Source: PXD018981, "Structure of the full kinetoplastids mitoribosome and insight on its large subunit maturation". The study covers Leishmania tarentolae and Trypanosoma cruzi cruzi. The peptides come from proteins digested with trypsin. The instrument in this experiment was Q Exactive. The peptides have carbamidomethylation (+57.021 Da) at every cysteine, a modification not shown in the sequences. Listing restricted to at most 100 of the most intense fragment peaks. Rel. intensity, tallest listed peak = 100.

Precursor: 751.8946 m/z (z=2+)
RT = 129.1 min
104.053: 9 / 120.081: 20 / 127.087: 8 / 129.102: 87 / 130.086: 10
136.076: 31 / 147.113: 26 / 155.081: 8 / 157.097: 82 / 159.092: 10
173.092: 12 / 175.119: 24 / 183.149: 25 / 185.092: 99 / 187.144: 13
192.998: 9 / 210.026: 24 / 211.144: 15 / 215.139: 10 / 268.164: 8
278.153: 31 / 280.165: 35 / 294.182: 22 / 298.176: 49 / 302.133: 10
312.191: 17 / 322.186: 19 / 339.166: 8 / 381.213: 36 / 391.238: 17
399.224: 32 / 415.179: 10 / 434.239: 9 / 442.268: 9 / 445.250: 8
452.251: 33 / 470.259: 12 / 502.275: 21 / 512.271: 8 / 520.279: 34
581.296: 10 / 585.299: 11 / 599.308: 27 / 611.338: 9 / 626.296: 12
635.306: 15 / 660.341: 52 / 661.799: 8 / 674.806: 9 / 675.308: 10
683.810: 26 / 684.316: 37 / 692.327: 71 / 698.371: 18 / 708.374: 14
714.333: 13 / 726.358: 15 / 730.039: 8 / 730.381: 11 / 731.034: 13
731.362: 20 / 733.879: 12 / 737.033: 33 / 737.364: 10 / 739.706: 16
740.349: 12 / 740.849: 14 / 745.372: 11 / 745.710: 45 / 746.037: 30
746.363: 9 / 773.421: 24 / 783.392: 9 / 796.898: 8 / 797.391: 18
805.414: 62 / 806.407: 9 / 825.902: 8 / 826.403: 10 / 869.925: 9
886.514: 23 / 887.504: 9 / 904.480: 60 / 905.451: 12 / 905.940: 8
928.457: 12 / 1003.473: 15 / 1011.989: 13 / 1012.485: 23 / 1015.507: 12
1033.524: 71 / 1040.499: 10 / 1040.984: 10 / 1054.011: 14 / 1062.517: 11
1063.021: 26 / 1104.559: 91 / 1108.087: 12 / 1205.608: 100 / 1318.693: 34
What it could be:
1. SPLTAEVLGDELMK, probability 0.99
Formula: C65H111N15O23S
Monoisotopic mass: 1501.7698 Da
Precursor error: +3.2 ppm
Intensity explained: 60%
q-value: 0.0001
Precursor neutral mass: 1501.775 Da
Explained peaks: {"y1+": 147.113, "y2+": 278.153, "y3+": 391.238, "y4+": 520.279, "y5+": 635.306, "y6+": 692.327, "y7+": 805.414, "y8+": 904.480, "y9+": 1033.524, "y10+": 1104.559, "y11+": 1205.608, "y12+": 1318.693, "y13++": 708.374, "b2+": 185.092, "b3+": 298.176, "b4+": 399.224, "b5+": 470.259, "b6+": 599.308, "b7+": 698.371, "y1-H2O+": 129.102, "y1-NH3+": 130.086, "y6-NH3+": 675.308, "y9-H2O+": 1015.507, "b3-H2O+": 280.165, "b4-H2O+": 381.213, "b5-H2O+": 452.251, "b6-H2O+": 581.296, "a2+": 157.097, "a5+": 442.268, "TA-H2O internal": 155.081, "TA internal": 173.092, "PL-CO internal": 183.149, "LT-CO internal": 187.144, "PL internal": 211.144, "LT internal": 215.139, "PLT-H2O internal": 294.182, "TAE internal": 302.133, "PLT internal": 312.191, "LGDE internal": 415.179, "PLTAE internal": 512.271, "PLTAEV internal": 611.338, "immonium M": 104.053}